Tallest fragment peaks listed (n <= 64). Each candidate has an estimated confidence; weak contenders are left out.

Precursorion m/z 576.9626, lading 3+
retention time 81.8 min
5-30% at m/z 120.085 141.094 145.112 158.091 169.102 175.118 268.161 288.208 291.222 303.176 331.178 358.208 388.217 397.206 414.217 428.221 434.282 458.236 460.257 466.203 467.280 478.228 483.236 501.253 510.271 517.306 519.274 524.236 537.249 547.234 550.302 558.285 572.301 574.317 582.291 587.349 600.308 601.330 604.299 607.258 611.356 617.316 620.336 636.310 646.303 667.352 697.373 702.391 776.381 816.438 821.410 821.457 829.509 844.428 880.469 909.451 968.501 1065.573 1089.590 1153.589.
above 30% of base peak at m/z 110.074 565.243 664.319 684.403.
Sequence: [+144.1021]-GEM[+15.9949]SVPFHPAVELR
Posterior probability: 0.99
Formula: C74[13C]3H121N20[15N]O22S
Calculated mass: 1727.8787 Da
Precursor error: -7.3 ppm
Bond coverage: 8 of 13
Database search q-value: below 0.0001
Precursor neutral mass: 1727.866 Da
Fragment ions: 158.091 -> y1-NH3, 175.118 -> y1, 288.208 -> y2, 303.176 -> a2, 331.178 -> b2, 397.206 -> internal-PAVE, 537.249 -> a4, 547.234 -> b4-H2O, 565.243 -> b4, 574.317 -> y10-NH3(2+), 587.349 -> y5, 600.308 -> b5-CH4SO, 636.310 -> a5, 646.303 -> b5-H2O, 664.319 -> b5, 684.403 -> y6, 821.457 -> y7, 844.428 -> b7-CH4SO, 1065.573 -> y9

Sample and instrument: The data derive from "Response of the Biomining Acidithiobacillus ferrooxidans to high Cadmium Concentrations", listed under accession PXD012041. The sample comes from Acidithiobacillus ferrooxidans ATCC 53993. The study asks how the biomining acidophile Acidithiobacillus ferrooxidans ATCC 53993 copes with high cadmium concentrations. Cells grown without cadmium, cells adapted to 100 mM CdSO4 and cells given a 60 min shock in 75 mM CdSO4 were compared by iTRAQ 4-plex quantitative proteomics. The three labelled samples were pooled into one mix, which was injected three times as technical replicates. The sample: strain: ATCC 53993; material: cells; itraq mix: control (114), adapted to 100 mM CdSO4 (115), 60 min shock in 75 mM CdSO4 (116). Proteolytic enzyme: trypsin. Analysis was carried out on TripleTOF 5600.